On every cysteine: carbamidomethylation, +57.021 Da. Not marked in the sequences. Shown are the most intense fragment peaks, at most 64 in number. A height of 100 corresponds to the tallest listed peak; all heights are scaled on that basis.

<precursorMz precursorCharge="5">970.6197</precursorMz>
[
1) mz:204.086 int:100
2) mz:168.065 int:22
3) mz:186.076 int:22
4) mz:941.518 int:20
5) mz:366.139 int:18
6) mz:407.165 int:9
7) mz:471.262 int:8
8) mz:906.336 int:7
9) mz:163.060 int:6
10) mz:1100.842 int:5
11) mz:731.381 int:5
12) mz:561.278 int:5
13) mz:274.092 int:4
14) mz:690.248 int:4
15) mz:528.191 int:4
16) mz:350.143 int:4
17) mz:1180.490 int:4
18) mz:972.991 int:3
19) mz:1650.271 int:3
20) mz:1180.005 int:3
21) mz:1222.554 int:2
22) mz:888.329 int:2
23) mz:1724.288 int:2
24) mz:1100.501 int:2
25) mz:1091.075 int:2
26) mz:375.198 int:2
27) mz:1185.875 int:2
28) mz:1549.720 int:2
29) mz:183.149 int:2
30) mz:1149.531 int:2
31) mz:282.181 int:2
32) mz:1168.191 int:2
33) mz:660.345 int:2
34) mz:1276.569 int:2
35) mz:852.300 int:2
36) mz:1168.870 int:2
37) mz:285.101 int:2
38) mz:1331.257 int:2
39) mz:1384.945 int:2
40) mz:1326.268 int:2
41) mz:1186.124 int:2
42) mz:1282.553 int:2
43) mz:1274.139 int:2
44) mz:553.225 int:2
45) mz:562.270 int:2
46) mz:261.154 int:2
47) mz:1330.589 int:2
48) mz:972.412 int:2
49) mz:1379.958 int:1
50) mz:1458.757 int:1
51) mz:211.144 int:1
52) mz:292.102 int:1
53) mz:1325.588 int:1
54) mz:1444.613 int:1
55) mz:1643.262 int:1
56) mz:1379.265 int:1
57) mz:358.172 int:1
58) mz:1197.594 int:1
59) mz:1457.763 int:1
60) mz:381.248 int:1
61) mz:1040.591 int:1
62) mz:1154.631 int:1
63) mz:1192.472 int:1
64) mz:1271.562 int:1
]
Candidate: M[Oxidation]HYDQSQPPYYN[Glycan:HexNAc4Hex4NeuAc1]VTAMNVPIAVWNGGK isolated at M+1
Certainty: 90%
Molecular formula: C206H311N41O89S2 | Calculated monoisotopic mass: 4847.0512 Da | Neutral mass: 4848.062 Da (M+1 peak)
Fragment ions:
204.086 → HexNAc
168.065 → HexNAc-2H2O
186.076 → HexNAc-H2O
941.518 → y9
366.139 → HexHexNAc
471.262 → y9²⁺
906.336 → b7
1100.842 → Y1³⁺ iso1
731.381 → y7
561.278 → y5
274.092 → NeuAc-H2O
528.191 → Hex2HexNAc
1650.271 → Y1²⁺
888.329 → b7-H2O
1100.501 → Y1³⁺
375.198 → y4
183.149 → internal PI-CO
282.181 → internal PIA
1168.191 → Y2³⁺
660.345 → y6
285.101 → b2
261.154 → y3
1458.757 → y14 iso1
211.144 → internal PI
292.102 → NeuAc
358.172 → y4-NH3
1457.763 → y14
381.248 → internal VPIA
1040.591 → y10
1154.631 → y11

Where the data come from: For digestion, trypsin was used. Peptide fragmentation: HCD.